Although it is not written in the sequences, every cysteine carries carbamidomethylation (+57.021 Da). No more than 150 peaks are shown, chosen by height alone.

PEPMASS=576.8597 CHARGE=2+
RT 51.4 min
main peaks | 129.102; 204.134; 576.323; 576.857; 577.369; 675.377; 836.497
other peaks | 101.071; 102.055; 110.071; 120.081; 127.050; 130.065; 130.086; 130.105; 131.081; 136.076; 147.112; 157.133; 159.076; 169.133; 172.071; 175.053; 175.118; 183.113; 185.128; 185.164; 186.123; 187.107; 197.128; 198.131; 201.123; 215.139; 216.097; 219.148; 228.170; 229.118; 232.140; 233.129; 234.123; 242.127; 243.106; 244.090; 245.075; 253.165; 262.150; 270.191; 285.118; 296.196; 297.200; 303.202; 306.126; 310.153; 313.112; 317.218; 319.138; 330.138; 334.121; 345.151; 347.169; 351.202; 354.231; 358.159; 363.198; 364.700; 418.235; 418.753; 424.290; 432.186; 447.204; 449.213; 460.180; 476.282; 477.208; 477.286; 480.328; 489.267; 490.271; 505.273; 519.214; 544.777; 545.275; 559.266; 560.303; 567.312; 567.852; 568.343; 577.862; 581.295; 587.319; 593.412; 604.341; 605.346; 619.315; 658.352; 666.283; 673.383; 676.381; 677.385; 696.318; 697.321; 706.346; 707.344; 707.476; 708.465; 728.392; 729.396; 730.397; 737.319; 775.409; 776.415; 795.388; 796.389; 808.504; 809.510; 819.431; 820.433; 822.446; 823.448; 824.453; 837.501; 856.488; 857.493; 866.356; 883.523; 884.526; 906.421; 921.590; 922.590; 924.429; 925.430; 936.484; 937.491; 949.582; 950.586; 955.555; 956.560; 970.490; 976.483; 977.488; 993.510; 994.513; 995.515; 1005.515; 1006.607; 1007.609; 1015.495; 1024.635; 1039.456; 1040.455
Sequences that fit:
- IRPIINEIGK (confident)
Mods: none
Chemical formula: C52H93N15O14
Calculated mass: 1151.7026 Da
Matched intensity: 34%
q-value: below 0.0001
Measured neutral mass: 1151.705 Da
Order not fixed by the main ion series: I1-R2, P3-I4
Peaks accounted for: parent 2+ at 576.857 | y1-H2O at 129.102 | b7 at 836.497 | y2 at 204.134 | b8 at 949.582 | y1 at 147.112 | b7 iso1 at 837.501 | b2-NH3 at 253.165 | b9 at 1006.607 | y8 at 883.523 | y1-NH3 at 130.086 | y3 at 317.218 | b2 at 270.191 | y2-H2O at 186.123 | b8 iso1 at 950.586 | a8 at 921.590 | imm(E) at 102.055 | a7 at 808.504 | b5 at 593.412 | y8 iso1 at 884.526 | b7 2+ at 418.753 | y5 at 560.303 | b9 iso1 at 1007.609 | b6 2+ at 354.231 | parent-NH3 2+ at 568.343 | a8 iso1 at 922.590 | int PIINE at 567.312 | b4 at 480.328 | y1-H2O iso1 at 130.105 | y6 at 673.383 | a7 iso1 at 809.510 | y2-NH3 at 187.107 | parent-H2O 2+ at 567.852
Probably co-isolated: SAGNFAQLTSR, charge 2, m/z 576.29; its peaks: b2 at 159.076 | y1 at 175.118 | b3 at 216.097 | y2 at 262.150 | b4 at 330.138 | y3 at 363.198 | y4 at 476.282 | b5 at 477.208 | y5 at 604.341 | y6 at 675.377 | y7 at 822.446 | y8 at 936.484 | y9 at 993.510

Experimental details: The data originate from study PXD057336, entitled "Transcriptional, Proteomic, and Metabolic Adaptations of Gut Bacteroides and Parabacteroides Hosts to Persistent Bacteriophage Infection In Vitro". Digestion of the proteins employed trypsin. Instrument = Orbitrap Exploris 480; fragmentation = HCD.